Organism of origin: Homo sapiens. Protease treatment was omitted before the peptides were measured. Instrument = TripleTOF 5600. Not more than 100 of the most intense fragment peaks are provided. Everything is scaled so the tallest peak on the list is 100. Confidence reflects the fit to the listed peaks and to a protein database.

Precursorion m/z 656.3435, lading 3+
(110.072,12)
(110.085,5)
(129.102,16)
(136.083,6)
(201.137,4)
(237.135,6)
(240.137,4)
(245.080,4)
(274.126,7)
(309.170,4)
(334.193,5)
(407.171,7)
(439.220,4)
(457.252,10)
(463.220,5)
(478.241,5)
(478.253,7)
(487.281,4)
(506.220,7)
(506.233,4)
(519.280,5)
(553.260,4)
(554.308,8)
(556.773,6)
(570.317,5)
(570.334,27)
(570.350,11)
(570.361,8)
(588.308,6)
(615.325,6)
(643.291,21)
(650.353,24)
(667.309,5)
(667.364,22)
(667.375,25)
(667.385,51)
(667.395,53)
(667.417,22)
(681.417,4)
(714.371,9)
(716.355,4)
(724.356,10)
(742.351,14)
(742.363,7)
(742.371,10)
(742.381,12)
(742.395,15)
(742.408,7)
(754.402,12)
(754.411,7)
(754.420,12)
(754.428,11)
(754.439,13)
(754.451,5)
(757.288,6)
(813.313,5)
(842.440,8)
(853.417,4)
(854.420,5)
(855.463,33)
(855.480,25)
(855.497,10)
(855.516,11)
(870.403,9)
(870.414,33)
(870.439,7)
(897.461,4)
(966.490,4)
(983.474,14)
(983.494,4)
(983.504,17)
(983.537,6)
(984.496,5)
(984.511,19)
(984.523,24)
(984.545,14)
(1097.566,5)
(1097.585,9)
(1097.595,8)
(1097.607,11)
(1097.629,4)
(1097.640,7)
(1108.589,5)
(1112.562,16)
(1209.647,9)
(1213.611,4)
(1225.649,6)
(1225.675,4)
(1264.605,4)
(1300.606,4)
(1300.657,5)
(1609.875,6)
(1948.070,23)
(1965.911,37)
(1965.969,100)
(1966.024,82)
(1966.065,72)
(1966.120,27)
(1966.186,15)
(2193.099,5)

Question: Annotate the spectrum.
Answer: 570.334 -> y5; 667.385 -> y6 +P; 334.193 -> y6^2; 754.420 -> y7 +S; 855.463 -> y8 +T; 984.511 -> y9 +E; 1097.595 -> y10 +I; 1225.649 -> y11 +Q; 407.171 -> b4; 506.233 -> b5 +V; 643.291 -> b6 +H; 742.363 -> b7 +V; 870.414 -> b8 +Q; 983.504 -> b9 +I; 1112.562 -> b10 +E; 556.773 -> b10^2; 1213.611 -> b11 +T; 1300.606 -> b12 +S; 650.353 -> y6-NH3; 274.126 -> b3-H2O; 724.356 -> b7-H2O; 966.490 -> b9-NH3; 478.241 -> a5; 714.371 -> a7; 110.072 -> H immonium

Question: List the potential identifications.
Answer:
- GPHDVHVQIETSPPARNL: firm

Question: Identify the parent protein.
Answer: L-amino-acid oxidase (IL4I1, Q96RQ9), residues 293 to 310.